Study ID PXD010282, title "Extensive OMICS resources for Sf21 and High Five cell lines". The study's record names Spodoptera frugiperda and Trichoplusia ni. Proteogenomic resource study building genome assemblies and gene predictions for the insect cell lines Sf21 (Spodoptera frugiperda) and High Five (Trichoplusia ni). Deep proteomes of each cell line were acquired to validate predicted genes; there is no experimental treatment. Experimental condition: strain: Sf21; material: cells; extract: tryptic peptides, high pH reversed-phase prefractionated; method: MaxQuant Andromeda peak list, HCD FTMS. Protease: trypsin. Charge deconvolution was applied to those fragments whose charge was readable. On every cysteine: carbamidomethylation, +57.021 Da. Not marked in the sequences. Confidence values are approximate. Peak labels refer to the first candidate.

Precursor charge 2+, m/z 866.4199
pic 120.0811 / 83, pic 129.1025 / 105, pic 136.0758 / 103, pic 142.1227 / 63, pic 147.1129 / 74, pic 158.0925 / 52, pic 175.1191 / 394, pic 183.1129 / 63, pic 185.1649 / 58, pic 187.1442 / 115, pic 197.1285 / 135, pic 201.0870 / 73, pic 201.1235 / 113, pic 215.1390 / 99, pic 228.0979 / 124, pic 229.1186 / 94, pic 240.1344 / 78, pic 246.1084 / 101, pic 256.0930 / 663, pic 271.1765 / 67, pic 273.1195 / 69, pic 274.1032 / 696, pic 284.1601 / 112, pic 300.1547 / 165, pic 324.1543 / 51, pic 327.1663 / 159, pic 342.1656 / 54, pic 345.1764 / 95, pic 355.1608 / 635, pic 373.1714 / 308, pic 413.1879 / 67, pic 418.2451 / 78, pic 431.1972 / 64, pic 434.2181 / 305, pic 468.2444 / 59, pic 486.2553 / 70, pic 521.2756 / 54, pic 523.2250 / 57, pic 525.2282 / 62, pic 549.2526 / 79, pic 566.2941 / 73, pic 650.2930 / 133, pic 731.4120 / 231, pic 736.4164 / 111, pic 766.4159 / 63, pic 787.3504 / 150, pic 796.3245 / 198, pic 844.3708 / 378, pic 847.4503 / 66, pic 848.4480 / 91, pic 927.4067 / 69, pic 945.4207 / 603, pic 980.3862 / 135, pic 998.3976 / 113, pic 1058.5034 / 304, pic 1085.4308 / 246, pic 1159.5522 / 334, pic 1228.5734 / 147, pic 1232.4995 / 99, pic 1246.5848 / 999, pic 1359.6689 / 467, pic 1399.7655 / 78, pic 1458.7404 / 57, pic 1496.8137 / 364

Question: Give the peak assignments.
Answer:
mz,ion
175.1191,y1
434.2181,y3
650.2930,y5
787.3504,y6
844.3708,y7
945.4207,y8
1058.5034,y9
1159.5522,y10
1246.5848,y11
1359.6689,y12
1458.7404,y13
274.1032,b3
373.1714,b4
486.2553,b5
158.0925,y1-NH3
927.4067,y8-H2O
1228.5734,y11-H2O
256.0930,b3-H2O
355.1608,b4-H2O
468.2444,b5-H2O
246.1084,a3
345.1764,a4
183.1129,internal TV-H2O
187.1442,internal TL-CO
197.1285,internal TL-H2O
201.1235,internal TV
215.1390,internal TL

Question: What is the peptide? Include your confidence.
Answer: DGTVISTLTGHTDCVR, probability 99%